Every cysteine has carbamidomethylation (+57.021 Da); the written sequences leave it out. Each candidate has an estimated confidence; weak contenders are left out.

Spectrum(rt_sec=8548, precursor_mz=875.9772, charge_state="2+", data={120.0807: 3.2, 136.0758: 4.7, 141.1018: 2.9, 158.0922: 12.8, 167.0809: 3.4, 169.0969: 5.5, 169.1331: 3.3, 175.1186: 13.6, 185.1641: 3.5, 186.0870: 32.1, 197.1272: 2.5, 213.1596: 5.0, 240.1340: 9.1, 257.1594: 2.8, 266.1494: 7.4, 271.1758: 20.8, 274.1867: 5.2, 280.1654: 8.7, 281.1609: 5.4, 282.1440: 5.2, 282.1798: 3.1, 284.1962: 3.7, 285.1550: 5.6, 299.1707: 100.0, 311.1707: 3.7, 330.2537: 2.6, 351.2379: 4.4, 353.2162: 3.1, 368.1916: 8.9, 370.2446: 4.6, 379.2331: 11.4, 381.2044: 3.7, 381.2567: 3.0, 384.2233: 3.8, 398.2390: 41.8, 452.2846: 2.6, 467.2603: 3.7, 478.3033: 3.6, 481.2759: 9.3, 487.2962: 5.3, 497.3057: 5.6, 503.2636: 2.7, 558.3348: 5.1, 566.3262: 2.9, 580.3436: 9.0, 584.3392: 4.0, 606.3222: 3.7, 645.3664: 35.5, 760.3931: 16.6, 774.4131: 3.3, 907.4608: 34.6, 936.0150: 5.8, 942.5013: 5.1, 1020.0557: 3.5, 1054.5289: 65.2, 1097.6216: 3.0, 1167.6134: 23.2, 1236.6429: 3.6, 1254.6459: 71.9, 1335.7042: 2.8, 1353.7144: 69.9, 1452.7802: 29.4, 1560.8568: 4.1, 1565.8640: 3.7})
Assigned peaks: 120.0807 -> imm F | 158.0922 -> a2 | 175.1186 -> y1 | 185.1641 -> LV-CO internal | 186.0870 -> b2 | 213.1596 -> LV internal | 257.1594 -> y2-NH3 | 271.1758 -> a3 | 274.1867 -> y2 | 281.1609 -> b3-H2O | 282.1440 -> b3-NH3 | 284.1962 -> ALV internal | 285.1550 -> ANV internal | 299.1707 -> b3 | 370.2446 -> a4 | 384.2233 -> ANVV internal | 398.2390 -> b4 | 487.2962 -> y4 | 497.3057 -> b5 | 558.3348 -> y5 | 566.3262 -> b6-H2O | 584.3392 -> b6 | 645.3664 -> y6 | 760.3931 -> y7 | 907.4608 -> y8 | 1054.5289 -> y9 | 1167.6134 -> y10 | 1236.6429 -> y11-H2O | 1254.6459 -> y11 | 1335.7042 -> y12-H2O | 1353.7144 -> y12 | 1452.7802 -> y13 | 1565.8640 -> y14
Peptide: NALVVSLFFDSANVVR
Certainty: confident, 99%
Modified residues: none
Molecular formula: C80H127N21O23
Monoisotopic mass: 1749.9414 Da
Mass error: -0.9 ppm
Share of listed intensity explained: 81%
Bonds covered: 13 of 15
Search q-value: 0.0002
From protein: Glucose-methanol-choline oxidoreductase N-terminal domain-containing protein (110679627, A0A6I8U312)
Protein's organism: Aedes aegypti
Observed mass: 1749.940 Da

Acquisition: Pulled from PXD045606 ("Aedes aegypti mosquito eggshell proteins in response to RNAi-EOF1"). The material is from Aedes aegypti aegypti. Sample details: material: eggshell from mature ovarian follicles; extract: 6 M guanidine hydrochloride extraction, gel band; time: 4 days after blood meal. Proteolysis: trypsin. These spectra were measured on Q Exactive Plus.